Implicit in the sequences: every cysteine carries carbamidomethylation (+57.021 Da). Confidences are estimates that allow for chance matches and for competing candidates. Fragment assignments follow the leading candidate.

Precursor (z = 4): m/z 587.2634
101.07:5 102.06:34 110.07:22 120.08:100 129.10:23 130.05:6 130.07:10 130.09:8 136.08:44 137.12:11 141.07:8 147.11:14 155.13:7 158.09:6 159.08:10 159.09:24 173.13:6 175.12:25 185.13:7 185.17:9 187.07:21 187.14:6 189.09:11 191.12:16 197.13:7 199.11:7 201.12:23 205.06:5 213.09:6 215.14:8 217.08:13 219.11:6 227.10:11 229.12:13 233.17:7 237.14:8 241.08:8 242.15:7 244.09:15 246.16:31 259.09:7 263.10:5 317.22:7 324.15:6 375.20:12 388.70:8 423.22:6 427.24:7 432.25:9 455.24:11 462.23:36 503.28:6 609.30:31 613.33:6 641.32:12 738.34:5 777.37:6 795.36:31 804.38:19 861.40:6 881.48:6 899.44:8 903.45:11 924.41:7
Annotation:
y1 +R	175.12
y2 +A	246.16
y3 +E	375.20
y4 +S	462.23
y5 +F	609.30
y6 +E	738.34
y7 +G	795.36
y8 +E	924.41
b2 +AF	219.11
b4 +VH	455.24
b5 +W	641.32
b6 +Y	804.38
b7 +V	903.45
y1-17	158.09
a2	191.12
a4	427.24
a5	613.33
int(GE-28)	159.08
int(GE)	187.07
int(SE-28)	189.09
int(GM[+15.9949])	205.06
int(SE)	217.08
int(VH)	237.14
int(EE-18)	241.08
int(GEG)	244.09
int(EE)	259.09
int(HW)	324.15
int(VHW)	423.22
imm E	102.06
imm H	110.07
imm F	120.08
imm Y	136.08
imm W	159.09
Best hit: AFVHWYVGEGM[+15.9949]EEGEFSEAR
Estimated confidence: very strong, 99%
Alternatives: n/a
Elemental formula: C105H144N26O34S
Calculated monoisotopic mass: 2345.0059 Da
Cleavages seen: 13 of 19
Precursor neutral mass: 2345.024 Da

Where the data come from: Sample organism: Homo sapiens. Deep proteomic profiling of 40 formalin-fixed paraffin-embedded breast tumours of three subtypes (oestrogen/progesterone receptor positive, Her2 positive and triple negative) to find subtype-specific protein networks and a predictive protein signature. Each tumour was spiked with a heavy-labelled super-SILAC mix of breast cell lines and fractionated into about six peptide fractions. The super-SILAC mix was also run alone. Conditions of this sample: material: breast tumour tissue (FFPE) spiked with super-SILAC mix. Digested with trypsin. Note that fragmentation was by HCD.